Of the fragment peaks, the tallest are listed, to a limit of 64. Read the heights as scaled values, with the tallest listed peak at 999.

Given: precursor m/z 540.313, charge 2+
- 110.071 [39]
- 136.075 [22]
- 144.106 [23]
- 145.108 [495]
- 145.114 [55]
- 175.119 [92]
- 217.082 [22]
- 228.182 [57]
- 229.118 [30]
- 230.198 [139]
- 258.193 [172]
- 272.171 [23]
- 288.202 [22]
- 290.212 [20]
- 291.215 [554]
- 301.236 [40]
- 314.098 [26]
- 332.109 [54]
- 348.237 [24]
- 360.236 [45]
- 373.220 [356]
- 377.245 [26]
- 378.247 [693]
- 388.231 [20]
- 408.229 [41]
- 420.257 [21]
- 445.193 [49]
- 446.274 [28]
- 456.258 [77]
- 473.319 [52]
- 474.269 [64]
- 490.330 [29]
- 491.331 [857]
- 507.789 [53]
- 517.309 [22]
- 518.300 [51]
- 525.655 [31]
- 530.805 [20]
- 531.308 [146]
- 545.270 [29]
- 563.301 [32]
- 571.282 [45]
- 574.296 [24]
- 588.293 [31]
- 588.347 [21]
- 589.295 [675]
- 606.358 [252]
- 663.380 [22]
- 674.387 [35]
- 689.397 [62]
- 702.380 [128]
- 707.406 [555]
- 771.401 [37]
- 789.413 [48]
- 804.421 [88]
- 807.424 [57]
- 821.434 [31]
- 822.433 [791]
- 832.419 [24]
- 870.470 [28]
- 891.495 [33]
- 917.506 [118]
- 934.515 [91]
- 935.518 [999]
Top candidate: (itraq4)-IDTDLSK(itraq4), 99%
Bond coverage: 6 of 6; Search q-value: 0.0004; Protein's organism: Mus musculus
Identified fragments:
ion	m/z
y1	291.215
y2	378.247
y3	491.331
y4	606.358
y5	707.406
y6	822.433
b1	258.193
b2	373.220
b3	474.269
b4	589.295
b5	702.380
b6	789.413
y2-H2O	360.236
y3-H2O	473.319
y4-H2O	588.347
y5-H2O	689.397
y6-H2O	804.421
b3-H2O	456.258
b4-H2O	571.282
b6-H2O	771.401
a1	230.198
a3	446.274
a5	674.387
precursor-H2O++	531.308
internal DT	217.082
internal DL	229.118
internal DTD-H2O	314.098
internal DTD	332.109
internal DTDL	445.193
cleaved tag	145.108

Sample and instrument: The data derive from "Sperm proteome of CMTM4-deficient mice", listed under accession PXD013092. Sample: Mus musculus. Proteolytic enzyme: trypsin. The data come from Q Exactive.